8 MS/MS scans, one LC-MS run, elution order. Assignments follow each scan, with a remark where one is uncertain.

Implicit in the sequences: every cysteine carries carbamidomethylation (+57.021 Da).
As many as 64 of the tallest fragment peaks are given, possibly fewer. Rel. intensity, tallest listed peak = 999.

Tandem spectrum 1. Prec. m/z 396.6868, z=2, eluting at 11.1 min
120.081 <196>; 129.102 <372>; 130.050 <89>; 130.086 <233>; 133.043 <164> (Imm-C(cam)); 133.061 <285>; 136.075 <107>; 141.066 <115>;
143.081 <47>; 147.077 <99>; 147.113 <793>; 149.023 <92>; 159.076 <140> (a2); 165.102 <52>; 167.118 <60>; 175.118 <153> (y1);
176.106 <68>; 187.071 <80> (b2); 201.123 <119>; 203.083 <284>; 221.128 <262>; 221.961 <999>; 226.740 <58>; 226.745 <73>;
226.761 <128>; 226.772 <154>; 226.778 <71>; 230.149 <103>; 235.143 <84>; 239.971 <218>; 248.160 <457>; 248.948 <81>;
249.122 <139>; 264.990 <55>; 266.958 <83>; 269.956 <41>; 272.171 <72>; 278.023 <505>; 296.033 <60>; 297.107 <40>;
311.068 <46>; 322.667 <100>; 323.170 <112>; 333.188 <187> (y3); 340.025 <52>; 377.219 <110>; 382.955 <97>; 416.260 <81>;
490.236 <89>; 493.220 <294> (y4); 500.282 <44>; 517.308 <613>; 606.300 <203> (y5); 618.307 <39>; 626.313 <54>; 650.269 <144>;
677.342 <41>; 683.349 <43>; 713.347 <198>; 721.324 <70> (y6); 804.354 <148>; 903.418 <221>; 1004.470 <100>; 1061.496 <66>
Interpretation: ADLCTGR
Reliability: likely
Neutral mass: 791.359 Da

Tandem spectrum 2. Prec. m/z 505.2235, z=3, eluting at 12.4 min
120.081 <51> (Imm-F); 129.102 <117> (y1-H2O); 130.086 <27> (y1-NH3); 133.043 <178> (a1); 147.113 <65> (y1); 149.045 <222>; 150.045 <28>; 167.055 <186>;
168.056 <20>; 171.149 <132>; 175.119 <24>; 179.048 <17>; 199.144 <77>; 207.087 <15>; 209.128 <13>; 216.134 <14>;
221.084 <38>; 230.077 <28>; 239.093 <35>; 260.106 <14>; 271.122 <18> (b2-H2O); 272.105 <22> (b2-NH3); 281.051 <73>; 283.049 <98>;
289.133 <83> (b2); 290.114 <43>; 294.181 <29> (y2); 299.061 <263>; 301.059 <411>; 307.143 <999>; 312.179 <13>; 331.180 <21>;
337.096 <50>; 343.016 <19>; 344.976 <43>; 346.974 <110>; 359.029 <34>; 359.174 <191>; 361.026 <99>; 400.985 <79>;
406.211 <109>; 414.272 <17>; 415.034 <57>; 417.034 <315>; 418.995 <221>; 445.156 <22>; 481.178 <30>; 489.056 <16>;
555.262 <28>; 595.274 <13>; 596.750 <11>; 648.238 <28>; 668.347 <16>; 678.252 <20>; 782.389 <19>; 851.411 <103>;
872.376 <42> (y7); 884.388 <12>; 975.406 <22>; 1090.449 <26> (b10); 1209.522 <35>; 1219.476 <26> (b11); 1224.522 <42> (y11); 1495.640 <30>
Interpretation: CKGGTHGYDNEFK with an M+1 precursor
Reliability: likely
Neutral mass: 1512.649 Da (M+1 peak)

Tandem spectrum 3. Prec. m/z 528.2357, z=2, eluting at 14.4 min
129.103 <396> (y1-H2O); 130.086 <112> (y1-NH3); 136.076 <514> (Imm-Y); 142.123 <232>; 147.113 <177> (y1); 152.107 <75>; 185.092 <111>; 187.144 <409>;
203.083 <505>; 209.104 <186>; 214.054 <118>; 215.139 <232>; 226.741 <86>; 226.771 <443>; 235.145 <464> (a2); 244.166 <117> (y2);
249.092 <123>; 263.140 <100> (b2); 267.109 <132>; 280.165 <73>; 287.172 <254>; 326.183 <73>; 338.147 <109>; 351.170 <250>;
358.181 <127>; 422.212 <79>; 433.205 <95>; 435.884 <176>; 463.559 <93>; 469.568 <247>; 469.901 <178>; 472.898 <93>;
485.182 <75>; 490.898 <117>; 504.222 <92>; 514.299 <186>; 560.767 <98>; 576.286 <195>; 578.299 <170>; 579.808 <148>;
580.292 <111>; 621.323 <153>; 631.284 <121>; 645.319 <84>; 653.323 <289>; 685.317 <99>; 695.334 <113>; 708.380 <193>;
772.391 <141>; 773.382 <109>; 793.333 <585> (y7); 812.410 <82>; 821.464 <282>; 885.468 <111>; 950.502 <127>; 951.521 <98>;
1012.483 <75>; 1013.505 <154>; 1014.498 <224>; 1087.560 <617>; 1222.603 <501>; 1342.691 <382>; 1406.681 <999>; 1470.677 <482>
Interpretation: YVGSMCNPK
Reliability: unlikely
Neutral mass: 1054.457 Da

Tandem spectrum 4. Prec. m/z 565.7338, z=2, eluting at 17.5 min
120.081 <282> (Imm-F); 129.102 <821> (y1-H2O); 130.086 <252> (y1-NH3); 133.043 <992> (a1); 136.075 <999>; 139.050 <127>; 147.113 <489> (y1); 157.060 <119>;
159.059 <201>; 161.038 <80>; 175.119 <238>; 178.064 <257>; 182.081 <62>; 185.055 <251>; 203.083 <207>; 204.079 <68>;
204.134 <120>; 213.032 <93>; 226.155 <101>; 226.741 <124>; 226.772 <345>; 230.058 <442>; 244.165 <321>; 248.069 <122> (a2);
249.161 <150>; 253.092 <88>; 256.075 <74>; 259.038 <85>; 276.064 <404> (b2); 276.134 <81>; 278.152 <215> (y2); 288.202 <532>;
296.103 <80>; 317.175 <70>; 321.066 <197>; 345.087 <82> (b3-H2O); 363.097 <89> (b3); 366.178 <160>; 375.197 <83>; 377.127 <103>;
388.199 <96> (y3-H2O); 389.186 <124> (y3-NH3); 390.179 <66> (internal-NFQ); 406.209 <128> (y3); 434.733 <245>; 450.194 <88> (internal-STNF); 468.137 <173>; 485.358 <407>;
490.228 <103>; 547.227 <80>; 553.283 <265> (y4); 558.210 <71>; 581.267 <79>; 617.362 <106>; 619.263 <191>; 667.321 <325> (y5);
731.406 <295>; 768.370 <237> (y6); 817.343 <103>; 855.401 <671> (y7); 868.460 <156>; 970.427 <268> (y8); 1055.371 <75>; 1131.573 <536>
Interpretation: CDSTNFQMK
Reliability: confident
Error: -0.2 ppm | Share of listed intensity explained: 42% | Backbone bonds with an ion: 8 of 8 | Neutral mass: 1129.453 Da | Residues the ladder does not order: none

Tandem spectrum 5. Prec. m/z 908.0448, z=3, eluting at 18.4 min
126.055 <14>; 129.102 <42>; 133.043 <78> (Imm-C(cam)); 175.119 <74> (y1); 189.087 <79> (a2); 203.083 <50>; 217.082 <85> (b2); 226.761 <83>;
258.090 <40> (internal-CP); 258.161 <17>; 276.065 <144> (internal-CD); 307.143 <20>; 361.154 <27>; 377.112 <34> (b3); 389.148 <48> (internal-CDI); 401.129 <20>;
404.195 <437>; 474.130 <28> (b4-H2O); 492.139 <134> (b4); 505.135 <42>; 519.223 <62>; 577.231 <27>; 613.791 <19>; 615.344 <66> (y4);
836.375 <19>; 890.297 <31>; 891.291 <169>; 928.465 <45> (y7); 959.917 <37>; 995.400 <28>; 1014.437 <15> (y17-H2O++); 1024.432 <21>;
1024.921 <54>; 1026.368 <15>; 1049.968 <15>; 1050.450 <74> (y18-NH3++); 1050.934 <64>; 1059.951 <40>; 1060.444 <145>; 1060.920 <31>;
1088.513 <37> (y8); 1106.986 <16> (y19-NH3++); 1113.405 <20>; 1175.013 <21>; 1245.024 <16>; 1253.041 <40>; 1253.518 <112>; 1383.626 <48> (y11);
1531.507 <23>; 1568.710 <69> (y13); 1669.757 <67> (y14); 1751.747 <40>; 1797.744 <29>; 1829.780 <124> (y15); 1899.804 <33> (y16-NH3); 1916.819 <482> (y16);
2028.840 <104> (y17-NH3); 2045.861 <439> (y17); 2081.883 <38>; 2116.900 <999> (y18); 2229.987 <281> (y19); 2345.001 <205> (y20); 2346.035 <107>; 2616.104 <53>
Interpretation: SECDIAESCTGQSAHCPTDRFHR with an M+1 precursor
Reliability: confident
Share of listed intensity explained: 66% | Backbone bonds with an ion: 14 of 22 | Neutral mass: 2721.113 Da (M+1 peak) | Residues the ladder does not order: S1-E2, G11-Q12, S13-H15, P17-D19, R20-H22

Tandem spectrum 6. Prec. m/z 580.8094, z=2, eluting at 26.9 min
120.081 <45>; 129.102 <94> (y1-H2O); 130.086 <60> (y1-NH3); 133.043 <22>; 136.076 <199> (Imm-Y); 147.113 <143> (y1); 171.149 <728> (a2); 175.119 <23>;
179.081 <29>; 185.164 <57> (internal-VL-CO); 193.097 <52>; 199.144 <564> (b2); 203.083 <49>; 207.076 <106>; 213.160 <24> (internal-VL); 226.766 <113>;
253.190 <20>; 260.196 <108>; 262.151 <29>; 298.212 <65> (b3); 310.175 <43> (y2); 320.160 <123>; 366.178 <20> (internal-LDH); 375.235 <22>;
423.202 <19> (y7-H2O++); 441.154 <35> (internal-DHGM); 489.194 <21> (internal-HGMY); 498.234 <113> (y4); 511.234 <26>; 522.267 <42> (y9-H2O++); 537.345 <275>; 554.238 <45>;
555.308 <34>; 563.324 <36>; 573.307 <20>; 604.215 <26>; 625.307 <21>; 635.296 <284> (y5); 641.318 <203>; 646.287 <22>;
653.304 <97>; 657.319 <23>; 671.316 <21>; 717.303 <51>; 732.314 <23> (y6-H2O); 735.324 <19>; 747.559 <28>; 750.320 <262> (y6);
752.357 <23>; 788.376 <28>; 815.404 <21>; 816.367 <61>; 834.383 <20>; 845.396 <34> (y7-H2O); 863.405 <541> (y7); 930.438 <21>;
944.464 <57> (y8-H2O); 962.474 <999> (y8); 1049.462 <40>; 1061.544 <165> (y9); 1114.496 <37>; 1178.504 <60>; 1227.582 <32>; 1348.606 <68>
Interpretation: VVVLDHGMYK
Reliability: confident
Error: -1.5 ppm | Share of listed intensity explained: 69% | Backbone bonds with an ion: 8 of 9 | Neutral mass: 1159.604 Da | Residues the ladder does not order: G7-M8

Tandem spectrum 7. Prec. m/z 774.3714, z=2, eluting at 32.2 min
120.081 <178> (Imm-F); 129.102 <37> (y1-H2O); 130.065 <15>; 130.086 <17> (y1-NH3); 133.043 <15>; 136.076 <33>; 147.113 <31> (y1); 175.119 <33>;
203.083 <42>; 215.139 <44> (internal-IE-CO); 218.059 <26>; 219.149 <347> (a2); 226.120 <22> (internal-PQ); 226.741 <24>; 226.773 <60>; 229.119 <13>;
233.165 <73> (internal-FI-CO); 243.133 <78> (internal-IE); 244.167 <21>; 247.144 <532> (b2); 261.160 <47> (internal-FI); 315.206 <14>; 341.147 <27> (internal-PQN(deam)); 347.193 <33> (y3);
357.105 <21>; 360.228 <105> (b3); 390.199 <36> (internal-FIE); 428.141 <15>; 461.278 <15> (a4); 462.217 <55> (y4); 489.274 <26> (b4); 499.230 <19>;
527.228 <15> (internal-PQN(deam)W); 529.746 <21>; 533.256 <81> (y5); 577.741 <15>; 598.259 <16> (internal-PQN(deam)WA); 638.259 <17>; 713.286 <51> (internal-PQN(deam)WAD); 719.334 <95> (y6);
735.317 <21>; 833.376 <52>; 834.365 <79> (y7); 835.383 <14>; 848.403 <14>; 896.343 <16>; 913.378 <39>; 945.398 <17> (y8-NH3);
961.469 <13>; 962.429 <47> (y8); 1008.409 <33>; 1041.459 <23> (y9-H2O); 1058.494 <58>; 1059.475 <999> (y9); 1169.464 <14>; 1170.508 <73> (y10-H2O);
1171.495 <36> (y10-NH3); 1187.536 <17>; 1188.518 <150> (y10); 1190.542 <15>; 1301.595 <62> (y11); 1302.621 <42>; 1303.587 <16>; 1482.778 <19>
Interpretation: VFIEPQN(deam)WADAEK
Reliability: likely
Competing matches: VFIEPQ(deam)NWADAEK (unlikely)
Same sequence; the site is what is uncertain.
Neutral mass: 1546.728 Da

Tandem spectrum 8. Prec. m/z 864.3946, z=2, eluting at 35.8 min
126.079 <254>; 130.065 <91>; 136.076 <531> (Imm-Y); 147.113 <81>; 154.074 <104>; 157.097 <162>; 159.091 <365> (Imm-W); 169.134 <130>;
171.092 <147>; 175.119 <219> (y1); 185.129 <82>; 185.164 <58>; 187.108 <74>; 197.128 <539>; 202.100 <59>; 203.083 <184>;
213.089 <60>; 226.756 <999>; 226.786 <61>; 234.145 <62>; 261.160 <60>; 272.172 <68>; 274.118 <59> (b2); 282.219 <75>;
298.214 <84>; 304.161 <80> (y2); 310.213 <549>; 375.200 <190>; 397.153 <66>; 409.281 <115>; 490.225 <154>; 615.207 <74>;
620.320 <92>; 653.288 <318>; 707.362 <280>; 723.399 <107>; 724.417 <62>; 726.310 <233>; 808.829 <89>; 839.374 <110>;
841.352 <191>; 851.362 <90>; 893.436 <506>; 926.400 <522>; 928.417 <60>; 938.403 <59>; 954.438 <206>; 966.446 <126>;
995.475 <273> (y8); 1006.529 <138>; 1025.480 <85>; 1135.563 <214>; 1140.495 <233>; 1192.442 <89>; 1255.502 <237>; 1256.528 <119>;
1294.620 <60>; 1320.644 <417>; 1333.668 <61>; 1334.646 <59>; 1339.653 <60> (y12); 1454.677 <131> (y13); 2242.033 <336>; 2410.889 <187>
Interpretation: WSDGSSLSYENVVER
Reliability: possible
Competing matches: WSDGSSISYENVVER (unlikely)
Leucine and isoleucine cannot be told apart here.
Neutral mass: 1726.775 Da

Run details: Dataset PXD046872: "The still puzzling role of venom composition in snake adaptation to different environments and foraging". Venoms from five sympatric pit viper species (Bothrocophias hyoprora, Bothrops taeniatus, Bothrops bilineatus smaragdinus, Bothrops brazili, Bothrops atrox) collected in the wild in the Amazon rainforest were compared. The aim was to see whether venom composition relates to arboreal versus terrestrial habitat or to species dispersal. Venom gland transcriptomes served as the database for shotgun proteomics of venoms pooled per species, each injected three times. Sample details: material: venom (pooled per species); extract: in-solution tryptic digest (FASP); setting: wild-caught, Amazon rainforest. Digest: trypsin. Instrument for these spectra: Orbitrap Exploris 480.